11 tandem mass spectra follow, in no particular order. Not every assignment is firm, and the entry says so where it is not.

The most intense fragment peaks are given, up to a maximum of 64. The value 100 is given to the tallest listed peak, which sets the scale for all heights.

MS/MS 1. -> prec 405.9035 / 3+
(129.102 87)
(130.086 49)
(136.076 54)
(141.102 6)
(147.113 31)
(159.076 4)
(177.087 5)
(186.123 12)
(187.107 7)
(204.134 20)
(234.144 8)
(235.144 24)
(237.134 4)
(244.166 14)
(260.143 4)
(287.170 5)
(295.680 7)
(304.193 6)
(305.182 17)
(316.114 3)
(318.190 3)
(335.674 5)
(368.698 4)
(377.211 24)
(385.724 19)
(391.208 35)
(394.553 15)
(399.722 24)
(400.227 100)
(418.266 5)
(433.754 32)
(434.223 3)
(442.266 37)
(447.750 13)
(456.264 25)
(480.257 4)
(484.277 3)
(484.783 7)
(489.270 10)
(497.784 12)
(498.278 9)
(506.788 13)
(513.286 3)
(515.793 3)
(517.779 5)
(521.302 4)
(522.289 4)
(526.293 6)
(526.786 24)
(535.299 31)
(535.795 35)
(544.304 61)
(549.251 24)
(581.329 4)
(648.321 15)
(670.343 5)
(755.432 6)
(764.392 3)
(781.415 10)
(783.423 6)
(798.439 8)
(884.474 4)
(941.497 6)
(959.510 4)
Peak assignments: {"129.102": "y1-H2O", "130.086": "y1-NH3", "136.076": "Y immonium", "147.113": "y1", "159.076": "int(TG)", "186.123": "b2", "187.107": "y2-NH3", "204.134": "y2", "260.143": "b4-NH3^2+", "287.170": "y3-H2O", "305.182": "y3", "318.190": "b5^2+", "391.208": "b6-NH3^2+", "399.722": "b6^2+", "400.227": "parent-NH3^3+", "418.266": "y4", "447.750": "b7-NH3^2+", "456.264": "b7^2+", "497.784": "b8-H2O^2+", "498.278": "b8-NH3^2+", "506.788": "b8^2+", "515.793": "y8^2+", "526.293": "b9-H2O^2+", "526.786": "b9-NH3^2+", "535.299": "b9^2+", "535.795": "y9-NH3^2+", "544.304": "y9^2+", "581.329": "y5", "781.415": "b6-NH3", "798.439": "b6"}
Proposed sequence: KGH(cam)RVYITGK (prob. 0.70)
Observed mass: 1214.689 Da

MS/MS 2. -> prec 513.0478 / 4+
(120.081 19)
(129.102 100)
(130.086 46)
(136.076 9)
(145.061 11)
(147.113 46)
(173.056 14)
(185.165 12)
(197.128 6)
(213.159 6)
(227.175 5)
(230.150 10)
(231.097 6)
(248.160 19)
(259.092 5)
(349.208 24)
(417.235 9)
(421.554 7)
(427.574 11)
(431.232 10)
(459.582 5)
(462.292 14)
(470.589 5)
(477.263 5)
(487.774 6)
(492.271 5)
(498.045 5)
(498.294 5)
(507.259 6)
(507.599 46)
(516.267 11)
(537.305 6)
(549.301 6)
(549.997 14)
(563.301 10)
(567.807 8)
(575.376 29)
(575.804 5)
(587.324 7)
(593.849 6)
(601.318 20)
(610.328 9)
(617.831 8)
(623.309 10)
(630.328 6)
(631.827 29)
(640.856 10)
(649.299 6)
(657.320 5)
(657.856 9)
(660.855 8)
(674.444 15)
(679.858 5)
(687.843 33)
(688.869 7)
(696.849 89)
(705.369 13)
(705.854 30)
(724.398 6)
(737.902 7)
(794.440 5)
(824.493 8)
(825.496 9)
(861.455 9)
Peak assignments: {"129.102": "y1-H2O", "130.086": "y1-NH3", "145.061": "a1", "147.113": "y1", "173.056": "b1", "230.150": "y2-H2O", "248.160": "y2", "349.208": "y3", "421.554": "b10^3+", "462.292": "y4", "492.271": "b12^3+", "549.997": "y14^3+", "563.301": "b9^2+", "575.376": "y5", "623.309": "b10-NH3^2+", "631.827": "b10^2+", "674.444": "y6", "679.858": "b11-NH3^2+", "724.398": "int(PVEREI)", "737.902": "b12^2+", "794.440": "b13^2+", "824.493": "y14^2+"}
Proposed sequence: (carb)-ETKPVEREIHLVIITTK (prob. 0.85)
Modifications: carbamylation on the N-terminus
Error: -0.4 ppm
Backbone bonds with an ion: 10 of 16
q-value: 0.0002
Observed mass: 2048.162 Da
Residues whose order the peaks leave open: T2-K3, P4-I9

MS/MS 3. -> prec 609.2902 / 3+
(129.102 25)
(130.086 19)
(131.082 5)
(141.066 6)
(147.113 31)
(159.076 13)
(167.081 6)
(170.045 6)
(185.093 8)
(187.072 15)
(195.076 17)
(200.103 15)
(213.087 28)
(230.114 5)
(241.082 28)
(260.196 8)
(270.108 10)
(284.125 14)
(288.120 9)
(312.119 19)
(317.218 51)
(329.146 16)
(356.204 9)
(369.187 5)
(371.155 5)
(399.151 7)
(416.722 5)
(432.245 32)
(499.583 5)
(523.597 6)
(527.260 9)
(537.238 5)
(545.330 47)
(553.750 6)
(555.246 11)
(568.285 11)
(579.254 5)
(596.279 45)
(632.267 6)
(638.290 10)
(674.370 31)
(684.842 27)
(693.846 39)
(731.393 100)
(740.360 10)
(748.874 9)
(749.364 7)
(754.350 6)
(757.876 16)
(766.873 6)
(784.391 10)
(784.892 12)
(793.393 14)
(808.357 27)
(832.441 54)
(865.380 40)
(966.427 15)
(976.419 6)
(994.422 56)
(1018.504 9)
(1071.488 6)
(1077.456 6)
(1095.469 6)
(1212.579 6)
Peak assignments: {"129.102": "y1-H2O", "130.086": "y1-NH3", "131.082": "int(TG-CO)", "141.066": "int(TG-H2O)", "147.113": "y1", "159.076": "int(TG)", "187.072": "int(GE)", "200.103": "int(AQ)", "213.087": "a2", "241.082": "b2", "260.196": "y2", "270.108": "int(PDG)", "284.125": "a3", "288.120": "int(GET)", "312.119": "b3", "317.218": "y3", "329.146": "int(EAQ)", "356.204": "int(AQR)", "369.187": "int(RPD)", "399.151": "int(PDGE)", "416.722": "y8^2+", "432.245": "y4", "545.330": "y5", "568.285": "a5", "579.254": "b5-NH3", "596.279": "b5", "632.267": "b12-H2O^2+", "674.370": "y6", "684.842": "y13-H2O^2+", "693.846": "y13^2+", "731.393": "y7", "748.874": "y14-H2O^2+", "749.364": "y14-NH3^2+", "757.876": "y14^2+", "784.391": "y15-H2O^2+", "784.892": "y15-H2O^2+ isotope", "793.393": "y15^2+", "808.357": "b7", "832.441": "y8", "865.380": "b8", "966.427": "a9", "976.419": "b9-H2O", "994.422": "b9", "1018.504": "y10", "1077.456": "b10-H2O", "1095.469": "b10", "1212.579": "y12-H2O"}
Proposed sequence: (pyro)-EEAQRPDGETGELDGLK (prob. 0.75)
Observed mass: 1824.849 Da

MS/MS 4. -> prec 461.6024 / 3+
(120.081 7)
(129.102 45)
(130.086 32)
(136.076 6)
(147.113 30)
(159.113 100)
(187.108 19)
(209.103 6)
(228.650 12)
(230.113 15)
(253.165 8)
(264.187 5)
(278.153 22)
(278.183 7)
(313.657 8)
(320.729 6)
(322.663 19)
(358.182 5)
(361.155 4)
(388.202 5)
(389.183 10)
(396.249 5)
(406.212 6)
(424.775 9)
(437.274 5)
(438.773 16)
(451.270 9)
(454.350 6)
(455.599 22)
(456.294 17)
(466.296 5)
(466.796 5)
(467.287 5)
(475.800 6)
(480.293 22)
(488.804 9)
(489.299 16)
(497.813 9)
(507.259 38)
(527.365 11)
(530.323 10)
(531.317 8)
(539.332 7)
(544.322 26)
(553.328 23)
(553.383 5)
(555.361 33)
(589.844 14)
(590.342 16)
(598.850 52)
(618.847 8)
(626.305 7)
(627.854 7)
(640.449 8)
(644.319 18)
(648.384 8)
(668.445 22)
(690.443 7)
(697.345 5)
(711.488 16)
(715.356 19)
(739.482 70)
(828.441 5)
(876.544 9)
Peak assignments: {"129.102": "y1-H2O", "130.086": "y1-NH3", "147.113": "y1", "159.113": "a2", "187.108": "b2", "209.103": "int(AH)", "228.650": "b4^2+", "230.113": "int(TQ)", "278.153": "y2", "278.183": "b5^2+", "313.657": "y5-H2O^2+", "322.663": "y5^2+", "358.182": "y6^2+", "361.155": "int(TQM)", "388.202": "y3-H2O", "389.183": "y3-NH3", "406.212": "y3", "438.773": "b8^2+", "455.599": "parent-H2O^3+", "456.294": "b4", "480.293": "b9-H2O^2+", "489.299": "b9^2+", "507.259": "y4", "527.365": "a5", "544.322": "b10-H2O^2+", "553.328": "b10^2+", "555.361": "b5", "589.844": "y10-H2O^2+", "590.342": "y10-NH3^2+", "598.850": "y10^2+", "618.847": "b11^2+", "626.305": "y5-H2O", "640.449": "a6", "644.319": "y5", "648.384": "y11^2+", "668.445": "b6", "697.345": "y6-H2O", "711.488": "a7", "715.356": "y6", "739.482": "b7", "828.441": "y7", "876.544": "b8"}
Proposed sequence: SVIRVIAHTQMK (prob. 0.99)
Modifications: none
Error: -0.7 ppm
Backbone bonds with an ion: 10 of 11
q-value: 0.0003
Observed mass: 1381.785 Da
Residues whose order the peaks leave open: I3-R4

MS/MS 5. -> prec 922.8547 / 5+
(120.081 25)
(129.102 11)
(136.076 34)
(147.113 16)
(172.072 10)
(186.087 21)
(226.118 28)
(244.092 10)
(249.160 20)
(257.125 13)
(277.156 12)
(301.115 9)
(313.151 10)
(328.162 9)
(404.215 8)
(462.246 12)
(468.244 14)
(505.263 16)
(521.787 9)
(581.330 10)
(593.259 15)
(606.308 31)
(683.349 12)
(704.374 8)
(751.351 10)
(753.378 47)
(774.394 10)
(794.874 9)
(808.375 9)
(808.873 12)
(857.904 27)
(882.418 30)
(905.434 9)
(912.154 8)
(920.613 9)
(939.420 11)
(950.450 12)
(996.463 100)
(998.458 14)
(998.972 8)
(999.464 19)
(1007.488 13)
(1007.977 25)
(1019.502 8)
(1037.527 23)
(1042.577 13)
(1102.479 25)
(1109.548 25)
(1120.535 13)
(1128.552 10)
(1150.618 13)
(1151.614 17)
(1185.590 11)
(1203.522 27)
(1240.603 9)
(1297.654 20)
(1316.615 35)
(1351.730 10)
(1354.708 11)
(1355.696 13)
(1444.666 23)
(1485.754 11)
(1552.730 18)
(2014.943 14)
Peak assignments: {"120.081": "F immonium", "129.102": "y1-H2O", "136.076": "Y immonium", "147.113": "y1", "172.072": "int(GN)", "186.087": "int(QG)", "226.118": "int(PQ)", "244.092": "int(NE)", "249.160": "a2", "277.156": "b2", "301.115": "int(NAD)", "313.151": "int(PSQ)", "328.162": "int(NVN)", "404.215": "y3", "462.246": "int(IPHN)", "468.244": "int(PQIE)", "505.263": "y4", "581.330": "int(PQIEI)", "593.259": "b9-H2O^2+", "606.308": "y5", "751.351": "b12^2+", "753.378": "y6", "808.375": "b13^2+", "808.873": "b13^2+ isotope", "857.904": "b14^2+", "882.418": "y7", "939.420": "b7", "950.450": "b16^2+", "996.463": "y8", "1007.488": "y17^2+", "1019.502": "b26^3+", "1102.479": "b8", "1109.548": "y9", "1128.552": "y19^2+", "1203.522": "b9", "1240.603": "y10", "1297.654": "y22^2+", "1316.615": "b10", "1444.666": "b11", "1552.730": "y13", "2014.943": "b17"}
Proposed sequence: YLMNRC(cam)TYTLQGNVNADPQIEIPHNLPSQMINEFTTQEK picked at isotope +2 (prob. 0.90)
Modifications: carbamidomethylation on C6
Backbone bonds with an ion: 23 of 38
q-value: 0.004
Observed mass: 4609.237 Da (M+2 peak)
Residues whose order the peaks leave open: Y1-L2, M3-T7, N15-A16, P18-I20, E21-I22, P23-L26, P27-Q29, Q37-E38

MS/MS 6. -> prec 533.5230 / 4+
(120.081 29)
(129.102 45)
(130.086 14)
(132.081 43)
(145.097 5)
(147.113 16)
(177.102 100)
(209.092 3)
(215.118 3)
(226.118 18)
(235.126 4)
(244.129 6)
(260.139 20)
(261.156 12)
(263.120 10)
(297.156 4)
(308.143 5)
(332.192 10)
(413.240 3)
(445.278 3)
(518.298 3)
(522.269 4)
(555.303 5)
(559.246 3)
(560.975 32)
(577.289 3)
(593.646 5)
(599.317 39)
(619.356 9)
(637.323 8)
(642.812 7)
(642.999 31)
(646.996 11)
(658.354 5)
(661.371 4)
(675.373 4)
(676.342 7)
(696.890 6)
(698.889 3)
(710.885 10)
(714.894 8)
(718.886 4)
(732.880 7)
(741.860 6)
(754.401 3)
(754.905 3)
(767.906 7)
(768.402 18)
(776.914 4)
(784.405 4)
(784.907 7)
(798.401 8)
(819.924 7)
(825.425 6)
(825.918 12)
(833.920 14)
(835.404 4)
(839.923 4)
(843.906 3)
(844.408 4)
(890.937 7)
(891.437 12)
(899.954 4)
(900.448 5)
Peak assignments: {"120.081": "F immonium", "129.102": "y1-H2O", "130.086": "y1-NH3", "147.113": "y1", "177.102": "a1", "244.129": "y2-NH3", "261.156": "y2", "308.143": "a2", "332.192": "y3", "413.240": "y11^3+", "445.278": "y4", "560.975": "y15^3+", "599.317": "y16^3+", "619.356": "y11^2+", "642.999": "y17^3+", "661.371": "y12-NH3^2+", "843.906": "b14^2+", "844.408": "b14^2+ isotope", "891.437": "b15-H2O^2+", "900.448": "b15^2+"}
Proposed sequence: (cam)-FMDERGTPLNRNPTIANK (prob. 0.35)
Observed mass: 2130.063 Da

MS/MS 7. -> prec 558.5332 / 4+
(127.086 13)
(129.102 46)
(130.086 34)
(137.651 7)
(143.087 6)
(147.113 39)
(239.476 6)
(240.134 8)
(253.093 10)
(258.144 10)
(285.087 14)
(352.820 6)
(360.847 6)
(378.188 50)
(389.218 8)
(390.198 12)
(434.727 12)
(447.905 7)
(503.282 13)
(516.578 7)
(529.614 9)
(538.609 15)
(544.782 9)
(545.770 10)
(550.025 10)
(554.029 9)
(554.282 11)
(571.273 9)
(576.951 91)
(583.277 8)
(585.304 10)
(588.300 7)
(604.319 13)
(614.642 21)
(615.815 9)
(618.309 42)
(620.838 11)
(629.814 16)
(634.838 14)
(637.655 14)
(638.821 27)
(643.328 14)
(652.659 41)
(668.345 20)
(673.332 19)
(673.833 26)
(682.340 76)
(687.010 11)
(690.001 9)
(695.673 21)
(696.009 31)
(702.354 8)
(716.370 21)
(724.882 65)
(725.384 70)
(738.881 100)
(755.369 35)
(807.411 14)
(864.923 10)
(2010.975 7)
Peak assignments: {"129.102": "y1-H2O", "130.086": "y1-NH3", "147.113": "y1", "253.093": "int(HD)", "258.144": "y2-H2O", "378.188": "y6^2+", "390.198": "y3", "434.727": "y7^2+", "503.282": "y4", "538.609": "b13^3+", "544.782": "b8^2+", "554.029": "parent-H2O^4+", "554.282": "parent-NH3^4+", "576.951": "b14^3+", "588.300": "b9^2+", "604.319": "b4", "614.642": "b15^3+", "618.309": "y5", "629.814": "b10-H2O^2+", "638.821": "b10^2+", "652.659": "b16^3+", "673.332": "y17^3+", "673.833": "b11-NH3^2+", "682.340": "b11^2+", "695.673": "b17^3+", "696.009": "b17^3+ isotope", "738.881": "b12^2+", "755.369": "y6", "807.411": "b13^2+", "864.923": "b14^2+"}
Proposed sequence: (cam)-RYLNAQRESTSLHDLNEK (prob. 0.60)
Observed mass: 2230.104 Da

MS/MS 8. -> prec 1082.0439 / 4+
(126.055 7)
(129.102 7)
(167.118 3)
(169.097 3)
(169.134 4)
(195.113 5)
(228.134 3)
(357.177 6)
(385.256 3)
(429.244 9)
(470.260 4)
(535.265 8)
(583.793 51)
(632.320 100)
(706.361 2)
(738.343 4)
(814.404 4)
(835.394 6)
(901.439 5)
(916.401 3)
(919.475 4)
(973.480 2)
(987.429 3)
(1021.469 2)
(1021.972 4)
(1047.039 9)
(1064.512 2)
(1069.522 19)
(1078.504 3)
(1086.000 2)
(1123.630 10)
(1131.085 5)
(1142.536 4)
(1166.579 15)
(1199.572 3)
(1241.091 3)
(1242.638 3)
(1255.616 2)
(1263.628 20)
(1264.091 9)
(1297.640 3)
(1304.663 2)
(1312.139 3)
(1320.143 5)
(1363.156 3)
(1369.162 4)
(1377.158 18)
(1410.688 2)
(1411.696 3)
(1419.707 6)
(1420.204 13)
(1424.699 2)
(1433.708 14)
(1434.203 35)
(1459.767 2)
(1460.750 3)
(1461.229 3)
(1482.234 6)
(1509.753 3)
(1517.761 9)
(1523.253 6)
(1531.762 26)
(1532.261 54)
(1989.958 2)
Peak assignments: {"129.102": "y1-H2O", "167.118": "int(PP-CO)", "169.097": "int(PA)", "195.113": "int(PP)", "228.134": "b2", "357.177": "b3", "429.244": "y4", "470.260": "b4", "535.265": "y11^2+", "583.793": "y12^2+", "632.320": "y13^2+", "814.404": "y8", "901.439": "y9", "1069.522": "y11", "1166.579": "y12", "1263.628": "y13", "1320.143": "b22^2+", "1377.158": "b23^2+", "1424.699": "b24-H2O^2+", "1433.708": "b24^2+", "1434.203": "b24^2+ isotope", "1459.767": "y15", "1482.234": "b25^2+", "1509.753": "y28-H2O^2+", "1523.253": "b26-NH3^2+", "1531.762": "b26^2+", "1532.261": "b26^2+ isotope", "1989.958": "b17"}
Proposed sequence: LNELLETSNFQNRDLSDVH(cam)QDLNIPVPPPASAANEPNAK (prob. 0.25)
Observed mass: 4324.146 Da

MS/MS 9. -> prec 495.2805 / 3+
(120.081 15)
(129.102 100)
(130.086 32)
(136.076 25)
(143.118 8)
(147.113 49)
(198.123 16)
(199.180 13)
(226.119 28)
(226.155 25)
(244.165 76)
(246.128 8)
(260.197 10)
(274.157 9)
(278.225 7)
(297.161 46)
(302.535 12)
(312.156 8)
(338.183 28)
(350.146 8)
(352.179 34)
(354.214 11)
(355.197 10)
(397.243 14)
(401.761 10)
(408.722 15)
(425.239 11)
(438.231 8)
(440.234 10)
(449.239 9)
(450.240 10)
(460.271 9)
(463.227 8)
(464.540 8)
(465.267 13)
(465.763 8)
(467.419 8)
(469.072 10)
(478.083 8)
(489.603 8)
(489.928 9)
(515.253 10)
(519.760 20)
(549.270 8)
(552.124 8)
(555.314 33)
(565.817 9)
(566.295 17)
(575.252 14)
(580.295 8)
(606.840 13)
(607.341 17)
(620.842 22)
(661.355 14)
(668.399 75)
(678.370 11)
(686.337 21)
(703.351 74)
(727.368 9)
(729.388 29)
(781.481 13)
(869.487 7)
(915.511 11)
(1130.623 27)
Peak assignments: {"129.102": "y1-H2O", "130.086": "y1-NH3", "147.113": "y1", "198.123": "int(PQ-CO)", "226.119": "int(PQ)", "226.155": "b2", "244.165": "y2", "312.156": "int(VT(-h2o)E)", "350.146": "int(PDH)", "352.179": "b6^2+", "354.214": "b3", "355.197": "y3-H2O", "408.722": "b7^2+", "425.239": "int(LVT(-h2o)E)", "438.231": "y4-H2O", "463.227": "int(PDHI)", "465.267": "b8^2+", "489.603": "parent-NH3^3+", "549.270": "b5-NH3", "555.314": "y5", "565.817": "y10^2+", "566.295": "b5", "620.842": "b11^2+", "668.399": "y6", "678.370": "y12^2+", "703.351": "b6", "781.481": "y7", "1130.623": "y10"}
Proposed sequence: KPQPDHILVT(-h2o)EPK (prob. 0.50) / KPQPDHILVTE(-h2o)PK (prob. 0.40)
The peaks do not settle the modification site.
Observed mass: 1482.820 Da

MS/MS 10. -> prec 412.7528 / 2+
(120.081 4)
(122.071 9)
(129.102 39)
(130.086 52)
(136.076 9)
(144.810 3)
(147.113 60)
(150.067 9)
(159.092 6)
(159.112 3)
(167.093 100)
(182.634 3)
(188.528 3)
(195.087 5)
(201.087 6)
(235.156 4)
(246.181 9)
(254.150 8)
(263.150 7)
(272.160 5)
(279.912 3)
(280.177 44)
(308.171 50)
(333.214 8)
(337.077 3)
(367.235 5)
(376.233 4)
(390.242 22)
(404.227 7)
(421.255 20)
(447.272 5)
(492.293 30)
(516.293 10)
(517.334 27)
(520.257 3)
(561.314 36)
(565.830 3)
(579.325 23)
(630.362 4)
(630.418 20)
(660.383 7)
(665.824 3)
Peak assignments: {"129.102": "y1-H2O", "130.086": "y1-NH3", "147.113": "y1", "167.093": "a1", "195.087": "b1", "246.181": "y2", "254.150": "int(LAS-H2O)", "272.160": "int(LAS)", "280.177": "a2", "308.171": "b2", "333.214": "y3", "421.255": "b3", "492.293": "b4", "517.334": "y5", "561.314": "b5-H2O", "579.325": "b5", "630.418": "y6", "660.383": "b6-H2O"}
Proposed sequence: (cam)-HLLASVK (prob. 0.55) / H(cam)LLASVK (prob. 0.35)
The peaks do not settle the modification site.
Observed mass: 823.491 Da

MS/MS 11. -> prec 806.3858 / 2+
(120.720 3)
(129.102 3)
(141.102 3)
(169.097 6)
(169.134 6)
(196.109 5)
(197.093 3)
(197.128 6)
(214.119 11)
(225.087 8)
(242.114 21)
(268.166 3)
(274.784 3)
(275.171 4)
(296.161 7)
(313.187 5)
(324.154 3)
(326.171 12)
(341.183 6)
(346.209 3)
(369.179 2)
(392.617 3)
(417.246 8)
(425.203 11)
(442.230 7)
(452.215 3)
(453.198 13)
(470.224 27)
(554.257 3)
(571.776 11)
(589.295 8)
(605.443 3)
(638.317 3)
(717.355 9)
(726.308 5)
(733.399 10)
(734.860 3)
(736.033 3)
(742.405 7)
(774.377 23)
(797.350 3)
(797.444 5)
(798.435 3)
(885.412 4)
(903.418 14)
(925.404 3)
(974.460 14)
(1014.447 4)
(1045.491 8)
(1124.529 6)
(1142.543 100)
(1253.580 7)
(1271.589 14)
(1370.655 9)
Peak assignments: {"129.102": "y1-H2O", "141.102": "int(PA-CO)", "169.097": "int(PA)", "169.134": "int(PV-CO)", "197.128": "int(PV)", "214.119": "a2", "242.114": "b2", "275.171": "y3", "313.187": "a3", "326.171": "int(PVE)", "341.183": "b3", "346.209": "y4", "369.179": "int(EPAA)", "417.246": "y5", "442.230": "a4", "452.215": "y11^2+", "470.224": "b4", "571.776": "y14^2+", "589.295": "y7", "638.317": "b6", "717.355": "y9", "774.377": "y10", "885.412": "y11-H2O", "903.418": "y11", "974.460": "y12", "1045.491": "y13", "1124.529": "y14-H2O", "1142.543": "y14", "1253.580": "y15-H2O", "1271.589": "y15", "1370.655": "y16"}
Proposed sequence: (cam)-SPVEPAAEGGAGDAAGAK (prob. 0.50)
Observed mass: 1610.757 Da

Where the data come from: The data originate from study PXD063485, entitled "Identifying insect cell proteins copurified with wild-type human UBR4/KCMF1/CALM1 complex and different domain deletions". The biological material was derived from Trichoplusia ni. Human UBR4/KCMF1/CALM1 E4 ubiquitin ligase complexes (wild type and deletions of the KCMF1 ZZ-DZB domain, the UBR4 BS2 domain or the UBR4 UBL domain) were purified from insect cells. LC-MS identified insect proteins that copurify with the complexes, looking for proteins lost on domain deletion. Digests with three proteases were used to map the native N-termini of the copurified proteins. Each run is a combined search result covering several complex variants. Sample details: strain: High Five cells; material: purified recombinant human UBR4/KCMF1/CALM1 complex with copurified insect proteins; extract: HisTrap affinity and size-exclusion purification. Cleavage enzyme: trypsin. The spectra come from Orbitrap Exploris 480, and fragmentation was by HCD.